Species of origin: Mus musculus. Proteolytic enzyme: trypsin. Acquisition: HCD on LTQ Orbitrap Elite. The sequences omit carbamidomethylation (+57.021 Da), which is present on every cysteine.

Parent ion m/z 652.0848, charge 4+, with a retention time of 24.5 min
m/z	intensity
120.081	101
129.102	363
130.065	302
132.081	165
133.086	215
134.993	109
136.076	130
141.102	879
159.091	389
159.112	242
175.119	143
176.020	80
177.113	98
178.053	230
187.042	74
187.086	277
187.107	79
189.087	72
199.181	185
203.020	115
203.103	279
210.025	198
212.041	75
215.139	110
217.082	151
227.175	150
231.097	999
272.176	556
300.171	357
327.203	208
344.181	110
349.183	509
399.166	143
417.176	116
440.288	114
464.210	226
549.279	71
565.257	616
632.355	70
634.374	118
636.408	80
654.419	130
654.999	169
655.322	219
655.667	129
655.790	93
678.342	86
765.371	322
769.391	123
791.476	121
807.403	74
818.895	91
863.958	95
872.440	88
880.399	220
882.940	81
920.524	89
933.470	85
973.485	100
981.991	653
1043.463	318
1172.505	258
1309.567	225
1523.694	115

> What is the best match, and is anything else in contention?
LWTEIPTKITIHEYDSITDSSR (0.99)

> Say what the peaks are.
136.076 (imm(Y)), 159.091 (imm(W)), 175.119 (y1), 189.087 (internal TD-CO), 203.103 (internal TE-CO), 215.139 (internal IT), 217.082 (internal TD), 231.097 (internal TE), 272.176 (a2), 300.171 (b2), 327.203 (internal PTK), 344.181 (internal TEI), 349.183 (y3), 399.166 (internal WTE-H2O), 417.176 (internal WTE), 440.288 (internal IPTK), 464.210 (y4), 565.257 (y5), 654.419 (internal PTKITI), 654.999 (y17^3), 678.342 (y6), 765.371 (y7), 769.391 (y20^3), 818.895 (y14^2), 880.399 (y8), 882.940 (y15^2), 933.470 (y16^2), 973.485 (y17-NH3^2), 981.991 (y17^2), 1043.463 (y9), 1172.505 (y10), 1309.567 (y11), 1523.694 (y13)

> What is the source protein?
Inositol 1,4,5-trisphosphate-gated calcium channel ITPR2 (Itpr2, Q9Z329), residues 803 to 824.

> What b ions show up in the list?
b2.

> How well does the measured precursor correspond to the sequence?
Compared with the calculated m/z (652.0841), the error amounts to +1.1 ppm.